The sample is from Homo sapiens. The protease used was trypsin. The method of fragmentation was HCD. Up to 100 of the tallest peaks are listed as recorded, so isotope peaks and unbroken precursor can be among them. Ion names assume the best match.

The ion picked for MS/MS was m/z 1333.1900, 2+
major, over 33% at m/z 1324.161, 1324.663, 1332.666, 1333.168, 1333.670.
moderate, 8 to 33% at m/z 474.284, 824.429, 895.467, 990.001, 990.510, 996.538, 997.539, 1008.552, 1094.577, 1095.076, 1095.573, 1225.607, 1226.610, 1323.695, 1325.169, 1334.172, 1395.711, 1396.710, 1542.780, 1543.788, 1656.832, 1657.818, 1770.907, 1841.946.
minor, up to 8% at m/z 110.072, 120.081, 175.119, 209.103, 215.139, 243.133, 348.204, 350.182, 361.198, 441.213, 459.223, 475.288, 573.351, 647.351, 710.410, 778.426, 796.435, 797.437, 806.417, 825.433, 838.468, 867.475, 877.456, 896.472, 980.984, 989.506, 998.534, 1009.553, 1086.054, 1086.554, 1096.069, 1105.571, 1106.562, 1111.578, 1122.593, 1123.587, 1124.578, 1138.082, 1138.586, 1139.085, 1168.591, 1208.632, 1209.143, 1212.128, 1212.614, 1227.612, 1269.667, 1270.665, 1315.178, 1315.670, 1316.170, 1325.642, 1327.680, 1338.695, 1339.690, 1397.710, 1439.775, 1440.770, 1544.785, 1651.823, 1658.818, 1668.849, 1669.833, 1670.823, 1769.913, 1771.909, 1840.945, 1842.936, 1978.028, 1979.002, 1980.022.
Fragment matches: 175.119 y1, 361.198 y2, 474.284 y3, 573.351 y4, 710.410 y5, 838.468 y6, 996.538 y8, 1111.578 y9, 1168.591 y10, 1225.607 y11, 1338.695 y12, 1395.711 y13, 1542.780 y14, 1656.832 y15, 1769.913 y16, 1840.945 y17, 1978.028 y18, 989.506 y18^2, 1094.577 y20^2, 1138.082 y21^2, 243.133 b2, 824.429 b7, 895.467 b8, 1008.552 b9, 1122.593 b10, 1269.667 b11, 1439.775 b13, 1668.849 b16, 980.984 y18-17^2, 1086.054 y20-17^2, 459.223 b4-18, 806.417 b7-18, 877.456 b8-18, 1105.571 b10-17, 1651.823 b16-17, 215.139 a2, 796.435 a7, 867.475 a8, 1323.695 precursor-18^2, 1324.161 precursor-17^2, 209.103 internal HA, 348.204 internal PLH, 110.072 immonium H, 120.081 immonium F, 475.288 y3 isotope, 797.437 a7 isotope, 825.433 b7 isotope, 896.472 b8 isotope, 990.001 y18^2 isotope, 990.510 y18^2 2nd isotope, 997.539 y8 isotope, 998.534 y8 2nd isotope, 1009.553 b9 isotope, 1086.554 y20-17^2 isotope, 1095.076 y20^2 isotope, 1095.573 y20^2 2nd isotope, 1096.069 y20^2 3rd isotope, 1123.587 b10 isotope, 1138.586 y21^2 isotope, 1139.085 y21^2 2nd isotope, 1226.610 y11 isotope, 1227.612 y11 2nd isotope, 1270.665 b11 isotope, 1324.663 precursor-17^2 isotope, 1325.169 precursor-17^2 2nd isotope, 1339.690 y12 isotope, 1396.710 y13 isotope, 1397.710 y13 2nd isotope, 1440.770 b13 isotope, 1543.788 y14 isotope, 1544.785 y14 2nd isotope, 1770.907 y16 isotope, 1771.909 y16 2nd isotope, 1841.946 y17 isotope, 1842.936 y17 2nd isotope
Hits:
  ELFSPLHALNFGIGGDGTQHVLWR selected as M+1: 0.90
Elemental formula: C123H182N34O33 | Explained intensity: 61% | Taxon: Homo sapiens | Precursor neutral mass: 2664.365 Da (M+1 peak) | Residues the ladder does not order: E1-L2, P5-L6, G17-T18